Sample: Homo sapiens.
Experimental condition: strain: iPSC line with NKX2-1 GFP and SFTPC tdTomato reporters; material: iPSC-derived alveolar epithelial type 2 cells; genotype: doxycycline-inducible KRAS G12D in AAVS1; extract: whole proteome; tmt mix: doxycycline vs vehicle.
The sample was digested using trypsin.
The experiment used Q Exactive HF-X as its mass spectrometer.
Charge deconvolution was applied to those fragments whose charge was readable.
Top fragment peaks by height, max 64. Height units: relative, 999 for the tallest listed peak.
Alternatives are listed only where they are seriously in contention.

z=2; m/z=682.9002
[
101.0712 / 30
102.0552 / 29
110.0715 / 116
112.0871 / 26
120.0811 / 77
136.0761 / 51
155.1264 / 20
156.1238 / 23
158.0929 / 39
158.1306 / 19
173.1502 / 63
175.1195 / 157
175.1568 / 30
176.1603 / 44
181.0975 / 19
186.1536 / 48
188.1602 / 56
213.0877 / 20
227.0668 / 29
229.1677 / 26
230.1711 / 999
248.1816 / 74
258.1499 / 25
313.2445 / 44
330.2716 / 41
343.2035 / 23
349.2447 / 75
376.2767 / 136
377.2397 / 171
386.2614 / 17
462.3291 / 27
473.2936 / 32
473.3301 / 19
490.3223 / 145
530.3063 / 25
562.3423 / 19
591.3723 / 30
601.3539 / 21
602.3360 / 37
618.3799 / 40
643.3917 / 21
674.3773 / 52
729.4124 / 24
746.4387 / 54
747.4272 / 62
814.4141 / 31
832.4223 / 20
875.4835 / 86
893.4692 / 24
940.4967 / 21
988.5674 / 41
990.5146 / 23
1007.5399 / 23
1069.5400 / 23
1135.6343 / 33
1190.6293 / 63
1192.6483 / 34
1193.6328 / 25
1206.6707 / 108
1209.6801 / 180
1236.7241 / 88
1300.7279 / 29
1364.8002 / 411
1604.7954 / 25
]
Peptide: [+229.1629]-FLEQQNK[+229.1629]
Confidence in the match: 80%
Explained peaks:
immonium Q: 101.0712
immonium E: 102.0552
immonium F: 120.0811
intact tag: 230.1711
a1: 349.2447
y1: 376.2767
b1: 377.2397
a2: 462.3291
y2-NH3: 473.2936
b2: 490.3223
a3: 591.3723
b3-H2O: 601.3539
y3: 618.3799
b4-H2O: 729.4124
y4: 746.4387
b4: 747.4272
b5: 875.4835
y6: 988.5674
p: 1364.8002